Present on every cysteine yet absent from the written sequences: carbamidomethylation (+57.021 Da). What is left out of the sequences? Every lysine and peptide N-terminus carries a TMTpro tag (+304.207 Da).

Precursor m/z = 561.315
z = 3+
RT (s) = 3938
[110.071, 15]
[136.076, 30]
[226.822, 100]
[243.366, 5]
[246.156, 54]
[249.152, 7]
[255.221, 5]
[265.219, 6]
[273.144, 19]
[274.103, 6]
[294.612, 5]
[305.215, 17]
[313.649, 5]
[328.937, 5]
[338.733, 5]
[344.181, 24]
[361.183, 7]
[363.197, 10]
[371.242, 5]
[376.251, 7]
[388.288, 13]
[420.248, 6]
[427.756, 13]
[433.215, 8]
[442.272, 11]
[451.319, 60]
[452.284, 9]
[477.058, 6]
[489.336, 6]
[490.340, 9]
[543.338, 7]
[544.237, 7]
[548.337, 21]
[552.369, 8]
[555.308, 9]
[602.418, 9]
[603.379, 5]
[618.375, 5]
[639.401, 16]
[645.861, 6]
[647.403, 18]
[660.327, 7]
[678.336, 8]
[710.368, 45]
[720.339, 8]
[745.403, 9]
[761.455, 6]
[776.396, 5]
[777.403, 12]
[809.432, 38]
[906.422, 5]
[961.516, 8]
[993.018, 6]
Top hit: FEEVYASTK - 0.99
PTMs: only the fixed ones | Explained intensity: 31% | Cleavages seen: 6 of 8 | Taxon: Bdellovibrio bacteriovorus | Measured neutral mass: 1680.923 Da
Peak identities: imm. Y 136.08, tag ion 305.22, y1 451.32, b1 452.28, y2 552.37, prec-H2O+++ 555.31, y3 639.40, b3 710.37, b4 809.43

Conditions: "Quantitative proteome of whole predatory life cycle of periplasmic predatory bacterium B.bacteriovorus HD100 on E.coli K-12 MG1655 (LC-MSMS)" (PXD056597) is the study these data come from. The sample is from Bdellovibrio bacteriovorus HD100. Sample conditions: strain: HD100 and K-12 MG1655; material: cell pellet; genotype: wild type; medium: Ca/HEPES buffer. The protein sample was treated with trypsin for digestion. Measurements were performed with Orbitrap Fusion Lumos as the instrument.